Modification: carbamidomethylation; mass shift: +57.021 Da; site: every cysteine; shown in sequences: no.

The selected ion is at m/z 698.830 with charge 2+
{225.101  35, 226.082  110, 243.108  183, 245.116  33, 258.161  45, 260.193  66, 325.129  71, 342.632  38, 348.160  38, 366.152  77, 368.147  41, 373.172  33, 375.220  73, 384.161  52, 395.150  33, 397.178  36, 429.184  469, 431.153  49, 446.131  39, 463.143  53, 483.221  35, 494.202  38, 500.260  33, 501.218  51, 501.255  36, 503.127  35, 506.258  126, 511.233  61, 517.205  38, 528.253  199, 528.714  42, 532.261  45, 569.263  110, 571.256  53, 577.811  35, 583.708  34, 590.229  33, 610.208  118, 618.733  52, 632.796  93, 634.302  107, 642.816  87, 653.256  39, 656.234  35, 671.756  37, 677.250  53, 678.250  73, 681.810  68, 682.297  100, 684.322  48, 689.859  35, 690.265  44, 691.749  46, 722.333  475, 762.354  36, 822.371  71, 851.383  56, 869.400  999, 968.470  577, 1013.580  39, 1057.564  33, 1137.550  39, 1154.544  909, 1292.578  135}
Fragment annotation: y2 at 260.19; y3 at 375.22; y4 at 506.26; y6 at 722.33; y7 at 869.40; y8 at 968.47; y9 at 1154.54; b2 at 243.11; b3 at 429.18; b4 at 528.25; b6 at 762.35; y7-H2O at 851.38; y9-NH3++ at 569.26; y10-H2O++ at 632.80; b2-H2O at 225.10; b2-NH3 at 226.08; b4-NH3 at 511.23; a4 at 500.26; int. SEMD at 463.14
Putative peptide: NQWVFSEMDLK (0.99)
Modifications: none; Chemical formula: C63H93N15O19S; Monoisotopic mass: 1395.6493 Da; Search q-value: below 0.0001; Taxon: Bos taurus; Measured neutral mass: 1395.645 Da; Residues whose order the peaks leave open: N1-Q2, L10-K11

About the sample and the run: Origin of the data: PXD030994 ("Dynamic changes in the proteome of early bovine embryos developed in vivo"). The sample was obtained from Bos taurus. The sample: strain: Holstein (donor dams); material: pooled embryos; setting: developed in vivo; time: blastocyst. The proteins had been digested by trypsin. Instrument used: timsTOF Pro.